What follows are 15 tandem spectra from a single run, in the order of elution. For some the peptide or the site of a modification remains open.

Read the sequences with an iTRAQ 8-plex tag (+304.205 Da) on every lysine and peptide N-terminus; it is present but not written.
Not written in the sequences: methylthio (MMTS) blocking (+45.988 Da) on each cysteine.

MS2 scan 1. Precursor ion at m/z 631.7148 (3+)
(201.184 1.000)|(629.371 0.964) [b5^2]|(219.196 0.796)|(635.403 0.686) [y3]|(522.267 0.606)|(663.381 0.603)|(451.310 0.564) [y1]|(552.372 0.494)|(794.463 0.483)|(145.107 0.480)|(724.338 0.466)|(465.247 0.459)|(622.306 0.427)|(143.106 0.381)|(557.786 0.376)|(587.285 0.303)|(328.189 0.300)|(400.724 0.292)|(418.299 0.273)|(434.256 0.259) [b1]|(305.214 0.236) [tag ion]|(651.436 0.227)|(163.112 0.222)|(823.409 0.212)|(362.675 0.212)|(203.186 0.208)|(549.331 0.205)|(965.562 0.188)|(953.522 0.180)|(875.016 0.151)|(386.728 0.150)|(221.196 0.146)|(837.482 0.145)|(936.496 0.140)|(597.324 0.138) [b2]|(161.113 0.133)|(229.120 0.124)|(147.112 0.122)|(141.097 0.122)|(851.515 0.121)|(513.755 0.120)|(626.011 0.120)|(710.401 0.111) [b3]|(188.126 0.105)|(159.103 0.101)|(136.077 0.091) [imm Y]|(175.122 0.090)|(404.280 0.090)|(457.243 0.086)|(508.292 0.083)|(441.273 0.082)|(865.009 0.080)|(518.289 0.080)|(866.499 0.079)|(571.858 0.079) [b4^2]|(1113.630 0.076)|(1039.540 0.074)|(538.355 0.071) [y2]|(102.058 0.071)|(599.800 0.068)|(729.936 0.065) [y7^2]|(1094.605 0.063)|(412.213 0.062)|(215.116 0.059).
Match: EYLKDPSK picked at isotope +1
Estimated confidence: confident
Cleavages seen: 7 of 7
Residues the ladder does not order: none

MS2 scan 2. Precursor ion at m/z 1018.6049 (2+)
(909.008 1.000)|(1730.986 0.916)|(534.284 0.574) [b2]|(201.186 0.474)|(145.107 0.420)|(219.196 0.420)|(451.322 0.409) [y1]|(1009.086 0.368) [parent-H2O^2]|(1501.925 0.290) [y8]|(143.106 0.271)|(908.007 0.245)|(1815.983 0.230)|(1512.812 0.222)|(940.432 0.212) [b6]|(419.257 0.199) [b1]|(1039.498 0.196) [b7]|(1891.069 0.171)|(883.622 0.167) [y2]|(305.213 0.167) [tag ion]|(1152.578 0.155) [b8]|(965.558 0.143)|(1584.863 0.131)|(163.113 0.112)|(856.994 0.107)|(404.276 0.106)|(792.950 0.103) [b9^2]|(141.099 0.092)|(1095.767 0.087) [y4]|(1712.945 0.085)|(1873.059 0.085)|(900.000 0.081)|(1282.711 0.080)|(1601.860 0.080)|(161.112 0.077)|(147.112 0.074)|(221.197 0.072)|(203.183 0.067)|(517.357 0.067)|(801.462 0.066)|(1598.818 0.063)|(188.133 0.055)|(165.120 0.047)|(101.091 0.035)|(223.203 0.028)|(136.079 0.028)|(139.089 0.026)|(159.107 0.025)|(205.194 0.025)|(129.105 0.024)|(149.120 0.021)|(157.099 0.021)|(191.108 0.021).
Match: NDGGYEVIKK picked at isotope +1
Estimated confidence: confident
Cleavages seen: 6 of 9
Residues the ladder does not order: G3-E6

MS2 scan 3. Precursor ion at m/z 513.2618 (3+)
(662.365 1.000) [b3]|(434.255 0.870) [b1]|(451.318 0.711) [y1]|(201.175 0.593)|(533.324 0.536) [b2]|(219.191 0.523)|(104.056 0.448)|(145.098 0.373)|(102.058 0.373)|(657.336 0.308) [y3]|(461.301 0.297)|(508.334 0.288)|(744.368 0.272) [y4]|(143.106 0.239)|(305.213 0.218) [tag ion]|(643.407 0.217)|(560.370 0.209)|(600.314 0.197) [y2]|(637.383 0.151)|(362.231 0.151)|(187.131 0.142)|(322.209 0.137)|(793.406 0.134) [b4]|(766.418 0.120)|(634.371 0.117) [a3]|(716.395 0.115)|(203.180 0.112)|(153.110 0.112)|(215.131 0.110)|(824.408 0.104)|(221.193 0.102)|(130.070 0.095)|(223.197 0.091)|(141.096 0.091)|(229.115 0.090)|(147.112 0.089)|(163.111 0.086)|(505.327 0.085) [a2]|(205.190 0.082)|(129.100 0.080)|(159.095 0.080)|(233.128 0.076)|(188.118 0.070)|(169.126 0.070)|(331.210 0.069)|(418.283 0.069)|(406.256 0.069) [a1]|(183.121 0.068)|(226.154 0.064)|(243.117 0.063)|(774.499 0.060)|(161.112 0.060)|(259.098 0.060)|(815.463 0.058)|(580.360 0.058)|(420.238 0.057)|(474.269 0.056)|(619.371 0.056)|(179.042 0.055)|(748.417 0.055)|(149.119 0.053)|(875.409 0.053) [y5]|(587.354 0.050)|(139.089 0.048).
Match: EVEMSGCK picked at isotope +1
Estimated confidence: confident
Cleavages seen: 7 of 7
Residues the ladder does not order: none

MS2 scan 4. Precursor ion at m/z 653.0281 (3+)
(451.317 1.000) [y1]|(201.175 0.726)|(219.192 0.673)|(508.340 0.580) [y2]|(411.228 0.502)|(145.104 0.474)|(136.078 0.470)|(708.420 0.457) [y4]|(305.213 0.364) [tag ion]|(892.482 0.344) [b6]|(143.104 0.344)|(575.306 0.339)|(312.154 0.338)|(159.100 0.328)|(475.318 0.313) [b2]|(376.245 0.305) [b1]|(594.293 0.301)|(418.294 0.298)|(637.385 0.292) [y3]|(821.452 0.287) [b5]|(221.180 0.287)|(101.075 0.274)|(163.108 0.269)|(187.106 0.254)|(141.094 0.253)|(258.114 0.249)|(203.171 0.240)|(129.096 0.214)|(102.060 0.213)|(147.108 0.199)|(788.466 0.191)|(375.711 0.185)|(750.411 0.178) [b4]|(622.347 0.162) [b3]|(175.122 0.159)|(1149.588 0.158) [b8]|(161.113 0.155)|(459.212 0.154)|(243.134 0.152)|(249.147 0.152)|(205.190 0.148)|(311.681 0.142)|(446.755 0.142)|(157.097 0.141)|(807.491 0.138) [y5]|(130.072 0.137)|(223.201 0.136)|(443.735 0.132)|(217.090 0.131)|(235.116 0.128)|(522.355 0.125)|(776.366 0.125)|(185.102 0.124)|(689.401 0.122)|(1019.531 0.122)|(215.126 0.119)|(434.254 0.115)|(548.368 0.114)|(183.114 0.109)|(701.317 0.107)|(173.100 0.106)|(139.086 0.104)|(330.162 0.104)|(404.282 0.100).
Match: AVM[Oxidation]QAAQEVAEGK picked at isotope +1
Estimated confidence: confident
Cleavages seen: 11 of 12
Residues the ladder does not order: Q7-E8

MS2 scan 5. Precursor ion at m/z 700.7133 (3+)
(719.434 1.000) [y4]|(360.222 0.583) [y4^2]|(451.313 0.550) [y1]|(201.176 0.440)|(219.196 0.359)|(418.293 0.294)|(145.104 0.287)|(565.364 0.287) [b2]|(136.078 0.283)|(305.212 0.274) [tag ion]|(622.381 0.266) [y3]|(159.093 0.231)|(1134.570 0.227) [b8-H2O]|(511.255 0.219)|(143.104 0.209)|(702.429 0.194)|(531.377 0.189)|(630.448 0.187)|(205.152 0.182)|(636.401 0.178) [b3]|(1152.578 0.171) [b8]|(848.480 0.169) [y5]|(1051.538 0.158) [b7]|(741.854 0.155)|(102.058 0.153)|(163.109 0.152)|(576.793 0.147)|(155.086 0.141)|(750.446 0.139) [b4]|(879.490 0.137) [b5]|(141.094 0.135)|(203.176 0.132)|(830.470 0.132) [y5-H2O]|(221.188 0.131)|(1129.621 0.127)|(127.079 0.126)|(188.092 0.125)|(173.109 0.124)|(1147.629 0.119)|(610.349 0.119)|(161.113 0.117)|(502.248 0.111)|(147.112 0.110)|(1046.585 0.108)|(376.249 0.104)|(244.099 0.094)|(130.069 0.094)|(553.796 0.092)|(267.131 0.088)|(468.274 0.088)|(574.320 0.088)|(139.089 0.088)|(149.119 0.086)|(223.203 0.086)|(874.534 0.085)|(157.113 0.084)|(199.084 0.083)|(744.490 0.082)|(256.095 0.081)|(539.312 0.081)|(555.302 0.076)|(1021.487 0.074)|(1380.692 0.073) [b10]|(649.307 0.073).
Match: FLANEGDTVEPGNK picked at isotope +1
Estimated confidence: confident
Cleavages seen: 10 of 13
Residues the ladder does not order: F1-L2, G6-D7, G12-N13

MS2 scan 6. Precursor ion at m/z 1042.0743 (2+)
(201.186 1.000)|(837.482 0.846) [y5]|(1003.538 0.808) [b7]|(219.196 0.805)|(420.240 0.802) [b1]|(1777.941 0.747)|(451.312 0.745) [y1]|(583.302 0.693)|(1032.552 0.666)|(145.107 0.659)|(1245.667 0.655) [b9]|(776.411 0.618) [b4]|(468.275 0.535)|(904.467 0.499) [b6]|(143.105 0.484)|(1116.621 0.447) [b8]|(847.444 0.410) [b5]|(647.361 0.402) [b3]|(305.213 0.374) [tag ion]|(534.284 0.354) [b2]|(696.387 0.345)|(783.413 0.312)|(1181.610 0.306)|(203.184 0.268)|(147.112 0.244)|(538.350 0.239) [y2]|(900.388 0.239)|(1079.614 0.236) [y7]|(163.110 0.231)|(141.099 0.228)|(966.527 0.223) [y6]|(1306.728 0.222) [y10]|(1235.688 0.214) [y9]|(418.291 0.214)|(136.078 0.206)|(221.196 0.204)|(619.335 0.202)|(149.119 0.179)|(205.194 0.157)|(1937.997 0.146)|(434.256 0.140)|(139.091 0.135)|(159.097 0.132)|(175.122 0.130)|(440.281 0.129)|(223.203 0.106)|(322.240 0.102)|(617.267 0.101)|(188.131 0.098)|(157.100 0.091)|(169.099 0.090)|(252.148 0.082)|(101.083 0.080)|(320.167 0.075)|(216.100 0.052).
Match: DNLEAGVIEPAMSK picked at isotope +1
Estimated confidence: confident
Cleavages seen: 11 of 13
Residues the ladder does not order: P10-M12

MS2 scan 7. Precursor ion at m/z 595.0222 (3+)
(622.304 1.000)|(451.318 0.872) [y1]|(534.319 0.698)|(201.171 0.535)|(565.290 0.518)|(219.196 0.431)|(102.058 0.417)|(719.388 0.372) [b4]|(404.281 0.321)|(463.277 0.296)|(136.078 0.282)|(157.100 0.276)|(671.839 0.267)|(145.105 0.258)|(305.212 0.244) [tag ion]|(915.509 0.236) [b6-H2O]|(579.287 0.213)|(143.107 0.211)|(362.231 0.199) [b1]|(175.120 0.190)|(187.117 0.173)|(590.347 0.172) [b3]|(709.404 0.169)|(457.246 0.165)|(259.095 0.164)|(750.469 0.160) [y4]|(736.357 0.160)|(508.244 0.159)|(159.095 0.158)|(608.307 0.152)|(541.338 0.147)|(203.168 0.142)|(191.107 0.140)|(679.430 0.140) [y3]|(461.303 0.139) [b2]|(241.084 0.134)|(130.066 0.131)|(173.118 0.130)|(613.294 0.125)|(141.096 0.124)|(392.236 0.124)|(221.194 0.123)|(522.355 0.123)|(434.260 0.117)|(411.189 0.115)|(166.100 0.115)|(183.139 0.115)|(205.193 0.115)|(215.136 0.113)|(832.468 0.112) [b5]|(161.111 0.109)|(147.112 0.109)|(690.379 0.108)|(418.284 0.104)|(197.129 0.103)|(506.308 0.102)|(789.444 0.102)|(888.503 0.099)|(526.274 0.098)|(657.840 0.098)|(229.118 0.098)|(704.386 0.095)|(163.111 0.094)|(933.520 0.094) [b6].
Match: GVEELTVADIK picked at isotope +1
Estimated confidence: confident
Cleavages seen: 9 of 10
Residues the ladder does not order: D9-I10

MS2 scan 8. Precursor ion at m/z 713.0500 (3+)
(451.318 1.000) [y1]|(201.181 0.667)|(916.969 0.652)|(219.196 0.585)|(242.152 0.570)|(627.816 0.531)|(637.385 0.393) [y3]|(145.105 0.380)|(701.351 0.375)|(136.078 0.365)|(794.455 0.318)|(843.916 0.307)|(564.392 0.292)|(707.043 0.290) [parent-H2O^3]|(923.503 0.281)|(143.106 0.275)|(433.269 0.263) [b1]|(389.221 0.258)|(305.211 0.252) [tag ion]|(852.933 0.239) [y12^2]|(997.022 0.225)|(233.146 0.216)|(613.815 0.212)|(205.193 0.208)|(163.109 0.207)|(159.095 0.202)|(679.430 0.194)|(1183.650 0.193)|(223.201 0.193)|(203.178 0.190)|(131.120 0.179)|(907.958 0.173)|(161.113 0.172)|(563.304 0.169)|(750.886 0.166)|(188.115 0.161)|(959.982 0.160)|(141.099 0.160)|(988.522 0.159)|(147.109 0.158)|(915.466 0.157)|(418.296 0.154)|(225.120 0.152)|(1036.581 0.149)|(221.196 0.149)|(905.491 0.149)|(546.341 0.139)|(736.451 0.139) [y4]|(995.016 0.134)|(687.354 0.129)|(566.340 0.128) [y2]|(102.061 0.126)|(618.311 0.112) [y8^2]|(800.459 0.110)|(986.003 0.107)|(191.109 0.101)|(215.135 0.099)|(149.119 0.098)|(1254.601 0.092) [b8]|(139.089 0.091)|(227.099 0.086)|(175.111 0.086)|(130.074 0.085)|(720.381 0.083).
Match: QLLNESNEFVADK + a sodium ion in place of a proton (+21.982 Da) (site open)
Estimated confidence: probable

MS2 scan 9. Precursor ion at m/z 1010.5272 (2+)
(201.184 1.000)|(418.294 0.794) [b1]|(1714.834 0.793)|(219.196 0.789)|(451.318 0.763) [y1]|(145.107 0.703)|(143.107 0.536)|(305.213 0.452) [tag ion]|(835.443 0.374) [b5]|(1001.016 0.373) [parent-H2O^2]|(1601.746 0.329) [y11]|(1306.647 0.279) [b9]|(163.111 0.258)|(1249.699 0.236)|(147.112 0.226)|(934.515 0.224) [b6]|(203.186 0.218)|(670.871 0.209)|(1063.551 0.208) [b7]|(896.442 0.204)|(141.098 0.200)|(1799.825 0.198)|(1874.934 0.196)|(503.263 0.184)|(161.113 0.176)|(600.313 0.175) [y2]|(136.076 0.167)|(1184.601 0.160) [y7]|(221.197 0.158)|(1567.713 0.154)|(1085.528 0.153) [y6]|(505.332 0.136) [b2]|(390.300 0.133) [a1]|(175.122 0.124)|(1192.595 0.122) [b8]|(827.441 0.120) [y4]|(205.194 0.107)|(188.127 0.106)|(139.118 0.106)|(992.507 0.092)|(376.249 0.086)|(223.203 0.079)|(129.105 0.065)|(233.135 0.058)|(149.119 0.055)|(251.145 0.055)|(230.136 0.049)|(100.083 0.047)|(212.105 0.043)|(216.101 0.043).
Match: ISSQDVEENICK picked at isotope +1
Estimated confidence: confident
Cleavages seen: 9 of 11
Residues the ladder does not order: S3-D5

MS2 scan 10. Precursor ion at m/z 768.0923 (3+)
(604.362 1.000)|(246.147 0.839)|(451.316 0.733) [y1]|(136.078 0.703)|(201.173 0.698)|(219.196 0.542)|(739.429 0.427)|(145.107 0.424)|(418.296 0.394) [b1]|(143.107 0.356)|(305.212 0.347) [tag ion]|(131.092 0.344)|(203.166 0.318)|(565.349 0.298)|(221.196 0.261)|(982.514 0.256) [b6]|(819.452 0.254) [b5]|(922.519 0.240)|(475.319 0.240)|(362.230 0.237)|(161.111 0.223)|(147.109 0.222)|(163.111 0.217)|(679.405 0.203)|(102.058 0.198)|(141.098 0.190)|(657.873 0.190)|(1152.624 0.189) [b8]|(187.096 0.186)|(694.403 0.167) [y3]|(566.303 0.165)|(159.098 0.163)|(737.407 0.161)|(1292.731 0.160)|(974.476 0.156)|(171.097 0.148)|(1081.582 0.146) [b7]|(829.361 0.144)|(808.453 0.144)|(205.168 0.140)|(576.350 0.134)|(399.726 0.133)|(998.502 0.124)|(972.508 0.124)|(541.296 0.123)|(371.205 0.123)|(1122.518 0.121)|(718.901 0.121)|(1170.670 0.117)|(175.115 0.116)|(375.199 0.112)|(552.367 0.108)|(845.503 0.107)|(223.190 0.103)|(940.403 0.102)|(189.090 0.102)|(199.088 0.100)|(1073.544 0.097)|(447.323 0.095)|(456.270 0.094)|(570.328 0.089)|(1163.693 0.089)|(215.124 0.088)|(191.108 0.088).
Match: LSQGEYVAVENIENK picked at isotope +1
Estimated confidence: likely
Next best: LSQGEYVAVEN[Deamidated]IENK (unlikely)
The extra dalton could be deamidation or an isotope peak.

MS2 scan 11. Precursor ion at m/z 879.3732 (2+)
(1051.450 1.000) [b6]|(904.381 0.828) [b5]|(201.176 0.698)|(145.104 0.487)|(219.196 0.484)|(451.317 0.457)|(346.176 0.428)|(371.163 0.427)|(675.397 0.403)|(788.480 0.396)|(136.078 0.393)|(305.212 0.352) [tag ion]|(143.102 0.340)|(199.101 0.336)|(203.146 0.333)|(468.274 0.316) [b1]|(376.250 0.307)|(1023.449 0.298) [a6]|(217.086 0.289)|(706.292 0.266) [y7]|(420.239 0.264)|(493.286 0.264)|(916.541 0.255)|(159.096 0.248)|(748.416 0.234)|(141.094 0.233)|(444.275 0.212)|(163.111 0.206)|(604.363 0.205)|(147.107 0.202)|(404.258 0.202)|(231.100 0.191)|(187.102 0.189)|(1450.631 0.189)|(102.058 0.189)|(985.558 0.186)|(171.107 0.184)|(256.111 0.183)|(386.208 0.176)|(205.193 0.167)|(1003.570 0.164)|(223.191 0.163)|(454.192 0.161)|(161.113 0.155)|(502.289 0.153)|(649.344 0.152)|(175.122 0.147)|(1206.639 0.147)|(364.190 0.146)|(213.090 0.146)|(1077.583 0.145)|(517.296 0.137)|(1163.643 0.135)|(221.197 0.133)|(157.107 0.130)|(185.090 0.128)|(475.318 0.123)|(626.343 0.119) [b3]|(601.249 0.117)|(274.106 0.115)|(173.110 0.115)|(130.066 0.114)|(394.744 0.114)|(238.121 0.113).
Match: YGTCEFPTGDTES picked at isotope +1
Estimated confidence: possible

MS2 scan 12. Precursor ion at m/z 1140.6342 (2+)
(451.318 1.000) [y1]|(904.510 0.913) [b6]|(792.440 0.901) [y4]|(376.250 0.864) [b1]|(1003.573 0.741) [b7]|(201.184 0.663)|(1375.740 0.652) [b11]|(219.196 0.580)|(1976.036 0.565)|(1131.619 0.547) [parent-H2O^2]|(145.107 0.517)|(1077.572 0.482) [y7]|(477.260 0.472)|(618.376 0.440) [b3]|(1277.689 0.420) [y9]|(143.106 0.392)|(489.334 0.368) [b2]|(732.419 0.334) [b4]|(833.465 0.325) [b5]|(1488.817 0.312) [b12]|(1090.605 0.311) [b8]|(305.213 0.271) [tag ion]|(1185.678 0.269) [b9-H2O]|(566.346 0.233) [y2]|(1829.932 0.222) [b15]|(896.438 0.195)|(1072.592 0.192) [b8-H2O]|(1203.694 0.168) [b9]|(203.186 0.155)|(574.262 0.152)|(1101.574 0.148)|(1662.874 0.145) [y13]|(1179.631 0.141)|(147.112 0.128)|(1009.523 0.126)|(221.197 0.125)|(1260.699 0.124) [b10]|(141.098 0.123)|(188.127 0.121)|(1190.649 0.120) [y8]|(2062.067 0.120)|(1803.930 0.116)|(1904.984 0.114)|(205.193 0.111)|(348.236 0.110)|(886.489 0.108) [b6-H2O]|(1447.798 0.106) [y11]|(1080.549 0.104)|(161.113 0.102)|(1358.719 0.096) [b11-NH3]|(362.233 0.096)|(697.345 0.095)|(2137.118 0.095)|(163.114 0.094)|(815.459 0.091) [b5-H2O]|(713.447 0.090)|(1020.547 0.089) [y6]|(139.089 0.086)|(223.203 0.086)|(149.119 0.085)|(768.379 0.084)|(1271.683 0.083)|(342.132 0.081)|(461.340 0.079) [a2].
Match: ALENTAVSIGDLPEDK
Estimated confidence: likely

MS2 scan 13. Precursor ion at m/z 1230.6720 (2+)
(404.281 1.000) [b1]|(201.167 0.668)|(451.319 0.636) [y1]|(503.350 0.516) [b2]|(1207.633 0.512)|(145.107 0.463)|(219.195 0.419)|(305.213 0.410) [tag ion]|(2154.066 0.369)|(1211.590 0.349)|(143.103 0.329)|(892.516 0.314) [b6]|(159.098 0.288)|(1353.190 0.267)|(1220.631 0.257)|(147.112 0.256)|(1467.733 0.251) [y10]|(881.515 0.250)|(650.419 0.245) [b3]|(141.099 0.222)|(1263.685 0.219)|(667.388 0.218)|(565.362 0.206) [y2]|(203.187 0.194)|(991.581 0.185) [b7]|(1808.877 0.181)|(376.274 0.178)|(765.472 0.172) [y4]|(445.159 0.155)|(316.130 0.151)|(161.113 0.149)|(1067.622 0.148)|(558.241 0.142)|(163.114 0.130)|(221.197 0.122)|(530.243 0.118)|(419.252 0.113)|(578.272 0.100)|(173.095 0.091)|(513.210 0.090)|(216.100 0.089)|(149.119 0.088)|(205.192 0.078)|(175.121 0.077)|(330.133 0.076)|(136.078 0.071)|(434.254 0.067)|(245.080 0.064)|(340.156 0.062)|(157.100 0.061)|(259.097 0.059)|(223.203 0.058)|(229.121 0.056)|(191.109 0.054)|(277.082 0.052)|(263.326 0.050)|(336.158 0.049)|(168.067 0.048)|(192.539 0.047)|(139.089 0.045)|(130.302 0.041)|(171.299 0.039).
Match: VVFGGQVTDEEVESLNK picked at isotope +2
Estimated confidence: confident
Cleavages seen: 8 of 16
Residues the ladder does not order: G4-Q6, T8-E13, S14-L15

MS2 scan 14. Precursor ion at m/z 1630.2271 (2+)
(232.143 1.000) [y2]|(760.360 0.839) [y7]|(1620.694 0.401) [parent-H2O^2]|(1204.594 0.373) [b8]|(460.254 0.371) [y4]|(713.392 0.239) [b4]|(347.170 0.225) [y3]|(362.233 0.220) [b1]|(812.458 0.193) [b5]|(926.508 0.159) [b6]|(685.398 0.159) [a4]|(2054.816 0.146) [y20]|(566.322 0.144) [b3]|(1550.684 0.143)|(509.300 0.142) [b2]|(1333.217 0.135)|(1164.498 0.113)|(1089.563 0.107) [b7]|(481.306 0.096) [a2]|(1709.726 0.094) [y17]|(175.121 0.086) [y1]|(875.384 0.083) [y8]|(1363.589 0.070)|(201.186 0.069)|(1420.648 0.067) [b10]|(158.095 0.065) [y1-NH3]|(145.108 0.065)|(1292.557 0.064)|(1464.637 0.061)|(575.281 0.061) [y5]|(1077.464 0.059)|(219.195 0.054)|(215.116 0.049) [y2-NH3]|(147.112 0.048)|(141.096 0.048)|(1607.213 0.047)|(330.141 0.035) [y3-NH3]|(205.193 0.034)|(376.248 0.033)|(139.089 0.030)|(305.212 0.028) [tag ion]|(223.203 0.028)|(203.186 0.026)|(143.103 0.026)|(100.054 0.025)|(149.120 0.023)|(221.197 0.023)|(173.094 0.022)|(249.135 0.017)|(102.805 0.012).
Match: GFGFVNYDSEEAASTAQSAM[Oxidation]DGQDLN[Deamidated]GR picked at isotope +1
Estimated confidence: probable
Cleavages seen: 17 of 27
Residues the ladder does not order: S9-E10, A12-M20, G22-Q23

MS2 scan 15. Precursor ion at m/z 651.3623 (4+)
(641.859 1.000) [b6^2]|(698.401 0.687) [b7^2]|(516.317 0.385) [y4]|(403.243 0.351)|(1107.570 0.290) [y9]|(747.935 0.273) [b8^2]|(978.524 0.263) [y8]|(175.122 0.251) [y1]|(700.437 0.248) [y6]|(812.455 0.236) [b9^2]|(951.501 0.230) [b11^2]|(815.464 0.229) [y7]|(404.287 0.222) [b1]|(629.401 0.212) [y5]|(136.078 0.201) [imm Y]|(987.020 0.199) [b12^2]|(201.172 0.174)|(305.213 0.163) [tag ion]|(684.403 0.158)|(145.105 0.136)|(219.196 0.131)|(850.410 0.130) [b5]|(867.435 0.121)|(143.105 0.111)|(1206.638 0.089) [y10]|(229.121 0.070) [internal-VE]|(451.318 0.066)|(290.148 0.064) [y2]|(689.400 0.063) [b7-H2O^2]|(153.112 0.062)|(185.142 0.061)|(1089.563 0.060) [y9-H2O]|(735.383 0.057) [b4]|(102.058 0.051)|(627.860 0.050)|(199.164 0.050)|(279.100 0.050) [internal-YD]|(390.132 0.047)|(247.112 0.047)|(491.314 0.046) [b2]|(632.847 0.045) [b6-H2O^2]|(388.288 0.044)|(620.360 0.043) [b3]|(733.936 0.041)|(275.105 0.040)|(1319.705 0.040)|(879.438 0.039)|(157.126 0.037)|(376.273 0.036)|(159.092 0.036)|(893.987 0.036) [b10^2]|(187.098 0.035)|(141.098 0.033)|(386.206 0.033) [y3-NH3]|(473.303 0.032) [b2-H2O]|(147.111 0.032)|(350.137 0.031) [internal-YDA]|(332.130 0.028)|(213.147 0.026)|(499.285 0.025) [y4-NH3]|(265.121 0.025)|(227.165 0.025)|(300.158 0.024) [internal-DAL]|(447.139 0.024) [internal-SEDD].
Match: VSEDDKLVEYDALLLDR picked at isotope +1
Estimated confidence: confident
Cleavages seen: 15 of 16
Residues the ladder does not order: none

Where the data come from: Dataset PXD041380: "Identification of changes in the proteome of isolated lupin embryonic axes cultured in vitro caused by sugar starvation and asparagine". Organisms in this study: Lupinus albus and Lupinus mutabilis. The study asks how sugar starvation and asparagine feeding change the proteome of lupin embryonic axes, with a focus on lipid breakdown, peroxisomes and autophagy. Embryonic axes of white lupin and Andean lupin were isolated from imbibed seeds and cultured for 96 h in the dark on Heller medium with or without 60 mM sucrose, each with or without 35 mM asparagine. Proteins were compared by multiplexed iTRAQ labelling in three independent experiments. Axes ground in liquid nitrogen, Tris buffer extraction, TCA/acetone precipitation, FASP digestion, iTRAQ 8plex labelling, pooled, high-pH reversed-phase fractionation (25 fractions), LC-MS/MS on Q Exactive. Recorded for this sample: material: embryonic axes; time: 96 h in vitro culture; medium: Heller medium. Digest: trypsin. Spectra were acquired on Q Exactive.